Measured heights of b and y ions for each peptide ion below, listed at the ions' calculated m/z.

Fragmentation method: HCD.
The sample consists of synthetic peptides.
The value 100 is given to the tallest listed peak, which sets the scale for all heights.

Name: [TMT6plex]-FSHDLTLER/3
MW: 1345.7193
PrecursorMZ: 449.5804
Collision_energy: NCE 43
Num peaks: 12
175.119 80 y1
301.168 28 b3(2+)
304.162 10 y2
358.682 45 b4(2+)
377.239 66 b1
417.246 14 y3
464.271 100 b2
518.293 30 y4
601.330 6 b3
631.377 20 y5
716.357 8 b4
746.404 11 y6

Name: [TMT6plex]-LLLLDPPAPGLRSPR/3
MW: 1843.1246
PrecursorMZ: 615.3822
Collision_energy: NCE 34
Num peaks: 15
175.119 1 y1
343.254 5 b1
391.735 2 y7(2+)
427.254 1 y8(2+)
456.338 7 b2
475.780 9 y9(2+)
515.305 4 y4
524.307 100 y10(2+)
569.422 7 b3
682.506 3 b4
782.463 2 y7
797.533 41 b5
853.500 1 y8
950.553 2 y9
1047.606 1 y10

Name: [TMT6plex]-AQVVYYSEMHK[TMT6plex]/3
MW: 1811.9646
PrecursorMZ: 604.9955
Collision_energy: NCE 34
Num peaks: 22
257.171 57 y2(2+)
301.207 7 b1
322.691 31 y3(2+)
376.276 88 y1
387.212 11 y4(2+)
429.266 23 b2
430.729 19 y5(2+)
512.260 9 y6(2+)
513.335 83 y2
528.334 55 b3
593.792 6 y7(2+)
627.403 100 b4
644.375 36 y3
773.418 20 y4
790.466 74 b5
860.450 34 y5
953.529 15 b6
1023.513 12 y6
1040.561 9 b7
1169.604 15 b8
1186.576 8 y7
1300.645 8 b9

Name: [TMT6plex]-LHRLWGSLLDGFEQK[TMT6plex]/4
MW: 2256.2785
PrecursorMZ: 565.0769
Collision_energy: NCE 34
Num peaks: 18
252.671 4 y2(2+)
317.192 2 y3(2+)
343.254 3 b1
376.276 59 y1
468.292 2 b5(2+)
474.280 3 b10(3+)
480.313 1 b2
493.287 1 b11(3+)
496.803 2 b6(2+)
504.334 55 y2
540.319 11 b7(2+)
596.861 46 b8(2+)
633.377 25 y3
653.403 18 b9(2+)
710.917 39 b10(2+)
739.427 100 b11(2+)
812.962 19 b12(2+)
877.483 6 b13(2+)

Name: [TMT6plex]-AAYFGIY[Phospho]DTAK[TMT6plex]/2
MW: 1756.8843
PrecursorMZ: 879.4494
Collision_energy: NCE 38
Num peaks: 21
301.207 72 b1
372.244 100 b2
376.276 63 y1
447.313 27 y2
510.254 1 y6(2+)
535.308 78 b3
548.361 64 y3
663.387 14 y4
682.376 33 b4
739.398 32 b5
852.482 17 b6
906.417 12 y5
1019.501 3 y6
1076.523 16 y7
1095.511 3 b7
1210.538 8 b8
1223.591 8 y8
1311.586 1 b9
1382.623 1 b10
1386.654 3 y9
1457.692 3 y10

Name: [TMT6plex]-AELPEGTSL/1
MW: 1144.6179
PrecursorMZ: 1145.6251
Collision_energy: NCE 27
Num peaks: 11
301.207 7 b1
430.250 37 b2
543.334 100 b3
603.298 30 y6
640.387 5 b4
716.383 8 y7
769.429 26 b5
826.451 10 b6
845.425 2 y8
927.498 18 b7
1014.531 12 b8

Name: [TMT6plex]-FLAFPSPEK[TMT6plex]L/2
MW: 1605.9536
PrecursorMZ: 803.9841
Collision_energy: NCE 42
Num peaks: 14
377.239 100 b1
489.360 27 y2
490.323 80 b2
559.326 3 y8(2+)
561.360 88 b3
618.402 4 y3
708.428 25 b4
715.455 44 y4
802.487 10 y5
892.513 4 b6
899.540 33 y6
1046.608 7 y7
1117.646 4 y8
1230.729 2 y9

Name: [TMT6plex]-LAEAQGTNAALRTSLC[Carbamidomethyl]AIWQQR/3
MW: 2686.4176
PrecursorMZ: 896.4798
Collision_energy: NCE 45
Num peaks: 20
175.119 83 y1
303.178 15 y2
343.254 100 b1
414.291 46 b2
543.334 73 b3
614.371 50 b4
617.315 22 y4
730.399 13 y5
742.430 32 b5
799.451 16 b6
801.437 17 y6
900.499 16 b7
944.001 17 b16(2+)
961.467 19 y7
1014.542 14 b8
1074.551 13 y8
1085.579 15 b9
1156.616 15 b10
1161.583 12 y9
1262.631 26 y10

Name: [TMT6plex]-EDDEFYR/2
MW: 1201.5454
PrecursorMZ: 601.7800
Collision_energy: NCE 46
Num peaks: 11
175.119 85 y1
338.182 10 y2
359.213 14 b1
474.240 25 b2
485.251 19 y3
589.267 100 b3
614.293 32 y4
718.309 53 b4
729.320 17 y5
844.347 6 y6
865.378 7 b5

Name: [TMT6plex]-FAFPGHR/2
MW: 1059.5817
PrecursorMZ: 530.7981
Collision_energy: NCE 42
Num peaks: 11
175.119 100 y1
312.178 5 y2
369.199 1 y3
377.239 21 b1
448.276 36 b2
466.252 14 y4
595.344 29 b3
613.320 3 y5
684.358 6 y6
692.397 2 b4
749.418 13 b5

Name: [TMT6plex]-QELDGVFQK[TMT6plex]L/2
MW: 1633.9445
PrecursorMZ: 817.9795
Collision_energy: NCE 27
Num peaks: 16
358.229 30 b1
487.271 28 b2
489.360 14 y2
600.355 16 b3
617.418 10 y3
715.382 100 b4
752.432 61 b9(2+)
764.487 20 y4
772.404 6 b5
863.555 2 y5
871.472 21 b6
920.577 72 y6
1018.541 6 b7
1035.604 13 y7
1146.599 4 b8
1277.730 9 y9

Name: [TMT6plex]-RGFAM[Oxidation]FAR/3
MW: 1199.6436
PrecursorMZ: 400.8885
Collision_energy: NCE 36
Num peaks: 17
175.119 100 y1
193.639 25 b1(2+)
197.116 4 y3(2+)
222.150 19 b2(2+)
246.156 43 y2
295.684 13 b3(2+)
331.203 40 b4(2+)
386.271 4 b1
393.224 87 y3
404.720 24 b5(2+)
443.293 2 b2
478.255 6 b6(2+)
540.260 5 y4
590.361 6 b3
611.297 2 y5
661.398 12 b4
808.434 4 b5

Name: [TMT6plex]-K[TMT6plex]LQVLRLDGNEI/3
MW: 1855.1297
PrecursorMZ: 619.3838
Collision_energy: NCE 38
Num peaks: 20
132.102 64 y1
294.218 82 b1(2+)
350.760 61 b2(2+)
414.789 100 b3(2+)
464.323 85 b4(2+)
520.865 70 b5(2+)
587.428 21 b1
598.916 21 b6(2+)
655.458 6 b7(2+)
700.512 6 b2
712.971 36 b8(2+)
741.482 21 b9(2+)
798.503 76 b10(2+)
816.421 12 y7
863.025 36 b11(2+)
927.639 9 b4
929.505 18 y8
1028.573 21 y9
1156.632 18 y10
1269.716 18 y11

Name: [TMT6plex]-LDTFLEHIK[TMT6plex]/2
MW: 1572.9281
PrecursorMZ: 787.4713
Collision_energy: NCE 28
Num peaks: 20
343.254 30 b1
376.276 100 y1
458.281 90 b2
489.360 58 y2
543.295 10 b7(2+)
558.834 4 y7(2+)
559.329 18 b3
599.837 5 b8(2+)
616.348 6 y8(2+)
626.419 62 y3
706.397 25 b4
755.461 32 y4
819.481 31 b5
868.545 20 y5
948.524 54 b6
1015.614 12 y6
1085.583 34 b7
1116.661 44 y7
1198.667 34 b8
1231.688 21 y8